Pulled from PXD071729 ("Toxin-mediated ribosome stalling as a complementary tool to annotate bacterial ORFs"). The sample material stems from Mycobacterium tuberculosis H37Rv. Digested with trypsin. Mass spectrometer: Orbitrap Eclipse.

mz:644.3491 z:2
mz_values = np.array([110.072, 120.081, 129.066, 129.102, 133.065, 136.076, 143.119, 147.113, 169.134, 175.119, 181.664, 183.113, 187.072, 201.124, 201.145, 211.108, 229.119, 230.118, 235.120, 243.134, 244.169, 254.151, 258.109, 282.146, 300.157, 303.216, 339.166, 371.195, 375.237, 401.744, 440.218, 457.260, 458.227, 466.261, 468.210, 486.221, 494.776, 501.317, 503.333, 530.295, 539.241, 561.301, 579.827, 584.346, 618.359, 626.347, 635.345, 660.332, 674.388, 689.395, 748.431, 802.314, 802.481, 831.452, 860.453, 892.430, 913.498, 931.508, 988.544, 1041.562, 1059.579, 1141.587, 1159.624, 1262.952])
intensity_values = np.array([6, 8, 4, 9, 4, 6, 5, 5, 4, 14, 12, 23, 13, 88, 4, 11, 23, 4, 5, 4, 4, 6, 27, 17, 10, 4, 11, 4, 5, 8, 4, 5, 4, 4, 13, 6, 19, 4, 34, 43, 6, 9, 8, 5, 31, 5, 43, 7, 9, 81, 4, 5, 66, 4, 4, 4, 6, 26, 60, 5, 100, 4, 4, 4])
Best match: EVAGELADSLRK [99%]
Elemental formula: C54H94N16O20
Bonds covered: 10 of 11
From protein: Conserved alanine and glycine and valine rich protein (Rv2696c, I6XF31)
Location: 123-134
Organism: Mycobacterium tuberculosis
Labelled peaks:
  129.066 int AG
  129.102 y1-18
  147.113 y1
  187.072 int GE
  201.124 a2
  211.108 b2-18
  229.119 b2
  243.134 int EL
  258.109 int AGE
  282.146 b3-18
  300.157 b3
  303.216 y2
  339.166 b4-18
  371.195 int AGEL
  401.744 y7^2
  457.260 y8-18^2
  458.227 a5
  466.261 y8^2
  468.210 b5-18
  486.221 b5
  494.776 y9^2
  503.333 y4
  530.295 y10^2
  579.827 y11^2
  618.359 y5
  635.345 p-18^2
  689.395 y6
  802.481 y7
  988.544 y9
  1041.562 y10-18
  1059.579 y10
  1141.587 b11